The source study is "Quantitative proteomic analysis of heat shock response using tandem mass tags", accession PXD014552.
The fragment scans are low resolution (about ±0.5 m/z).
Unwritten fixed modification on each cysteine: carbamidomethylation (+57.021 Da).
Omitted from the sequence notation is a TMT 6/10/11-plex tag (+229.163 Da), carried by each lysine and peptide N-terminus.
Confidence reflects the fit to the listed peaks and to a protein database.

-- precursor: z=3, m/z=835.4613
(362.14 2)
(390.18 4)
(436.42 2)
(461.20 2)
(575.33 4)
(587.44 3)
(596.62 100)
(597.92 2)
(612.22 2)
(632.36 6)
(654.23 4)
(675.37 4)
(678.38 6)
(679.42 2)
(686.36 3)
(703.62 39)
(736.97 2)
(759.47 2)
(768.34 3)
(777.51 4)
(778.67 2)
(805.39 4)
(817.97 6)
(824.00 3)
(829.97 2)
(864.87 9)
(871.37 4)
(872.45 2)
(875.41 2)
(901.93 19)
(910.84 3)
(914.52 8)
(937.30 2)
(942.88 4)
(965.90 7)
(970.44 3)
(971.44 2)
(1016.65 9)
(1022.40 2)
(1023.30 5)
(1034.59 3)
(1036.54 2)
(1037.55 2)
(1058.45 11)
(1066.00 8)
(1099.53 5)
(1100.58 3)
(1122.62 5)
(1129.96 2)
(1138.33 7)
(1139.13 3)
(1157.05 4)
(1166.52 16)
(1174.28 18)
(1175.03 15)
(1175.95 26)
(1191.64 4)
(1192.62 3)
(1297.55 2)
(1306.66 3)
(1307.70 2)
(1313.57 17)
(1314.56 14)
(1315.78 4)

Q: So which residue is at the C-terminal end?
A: The residue is arginine (R).

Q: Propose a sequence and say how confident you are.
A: CANGAPAVEVDGKVGFVISR
Confidence in the match: confident

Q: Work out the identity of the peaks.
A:
* 390.18 = b1
* 461.20 = b2
* 575.33 = b3
* 596.62 = y9++
* 632.36 = b4
* 675.37 = a5
* 678.38 = y6
* 679.42 = y6 isotope
* 703.62 = y11++
* 777.51 = y7
* 778.67 = y7 isotope
* 864.87 = b13++
* 871.37 = b7
* 872.45 = b7 isotope
* 901.93 = y15++
* 970.44 = b8
* 971.44 = b8 isotope
* 1058.45 = y19++
* 1066.00 = b17++
* 1099.53 = b9
* 1100.58 = b9 isotope
* 1191.64 = y9
* 1192.62 = y9 isotope
* 1306.66 = y10
* 1307.70 = y10 isotope
* 1313.57 = b11
* 1314.56 = b11 isotope

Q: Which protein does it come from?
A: Ribosome-associated complex subunit SSZ1 (SSZ1, P38788), residues 86 to 105.

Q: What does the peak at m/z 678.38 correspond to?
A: The m/z 678.38 peak is y6, meaning the last 6 residues (GFVISR), charge 1+.